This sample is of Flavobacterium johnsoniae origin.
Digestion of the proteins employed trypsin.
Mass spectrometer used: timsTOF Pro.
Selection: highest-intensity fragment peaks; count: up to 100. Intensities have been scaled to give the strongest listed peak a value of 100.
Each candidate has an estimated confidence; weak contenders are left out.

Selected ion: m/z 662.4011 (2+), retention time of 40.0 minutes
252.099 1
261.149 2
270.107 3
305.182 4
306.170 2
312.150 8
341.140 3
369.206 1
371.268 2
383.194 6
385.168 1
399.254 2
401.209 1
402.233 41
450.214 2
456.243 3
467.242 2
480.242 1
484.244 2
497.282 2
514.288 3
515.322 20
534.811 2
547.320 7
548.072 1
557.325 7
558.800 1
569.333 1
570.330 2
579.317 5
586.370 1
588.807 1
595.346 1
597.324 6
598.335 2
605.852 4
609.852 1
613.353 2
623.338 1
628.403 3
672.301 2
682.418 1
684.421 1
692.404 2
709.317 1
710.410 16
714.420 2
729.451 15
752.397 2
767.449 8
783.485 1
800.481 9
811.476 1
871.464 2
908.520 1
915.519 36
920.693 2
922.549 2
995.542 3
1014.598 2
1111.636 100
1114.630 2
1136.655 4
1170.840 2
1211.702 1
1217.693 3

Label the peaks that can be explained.
y3 = 305.182, y4 = 402.233, y5 = 515.322, y6 = 628.403, y7 = 729.451, y8 = 800.481, y9 = 915.519, y10 = 1014.598, y11 = 1111.636, y12^2 = 605.852, b6 = 595.346, b9 = 922.549, y11-18^2 = 547.320, int PVDA = 383.194, int PVDAT = 484.244, int PVDATL = 597.324

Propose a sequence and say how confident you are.
IVPVDATLIPTGK
Certainty: 99%

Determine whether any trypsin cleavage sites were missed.
No missed cleavages.

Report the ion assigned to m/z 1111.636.
At m/z 1111.636: y11, corresponding to the last 11 residues (PVDATLIPTGK), charge 1+.